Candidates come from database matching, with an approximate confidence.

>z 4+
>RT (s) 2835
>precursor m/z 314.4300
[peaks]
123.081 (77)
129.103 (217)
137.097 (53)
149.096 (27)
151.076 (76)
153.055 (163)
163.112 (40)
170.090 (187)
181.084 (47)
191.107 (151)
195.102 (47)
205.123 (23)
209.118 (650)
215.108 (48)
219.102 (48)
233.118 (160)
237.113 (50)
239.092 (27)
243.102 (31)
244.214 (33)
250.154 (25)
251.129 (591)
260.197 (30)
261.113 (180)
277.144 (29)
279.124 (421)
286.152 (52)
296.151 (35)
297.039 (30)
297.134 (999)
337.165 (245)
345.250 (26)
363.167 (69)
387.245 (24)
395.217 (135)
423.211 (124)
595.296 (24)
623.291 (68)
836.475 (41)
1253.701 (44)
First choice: REHAEKLMKL [99%]
Modified residues: none | Formula: C54H95N17O15S | Monoisotopic mass: 1253.6914 Da | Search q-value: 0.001 | Source protein: Ferritin heavy chain (FTH1, P02794) | Position in protein: 64-73 | Species: Homo sapiens | Residues the ladder does not order: R1-E2, A4-E5, K6-M8, K9-L10
Labelled peaks: 260.197: y2+; 286.152: b2+; 423.211: b3+; 623.291: b5+; 395.217: a3+; 595.296: a5+

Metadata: The sample derives from Homo sapiens. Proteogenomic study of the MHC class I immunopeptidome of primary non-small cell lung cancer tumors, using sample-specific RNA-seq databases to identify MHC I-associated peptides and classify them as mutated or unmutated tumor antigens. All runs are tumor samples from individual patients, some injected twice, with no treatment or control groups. Experimental condition: material: lung tumor tissue; clinical group: non-small cell lung carcinoma; extract: MHC class I immunoprecipitation (W6/32), eluted peptides. Was there a digestion step? No, the peptides were measured without protease treatment. The instrument in this experiment was orbitrap.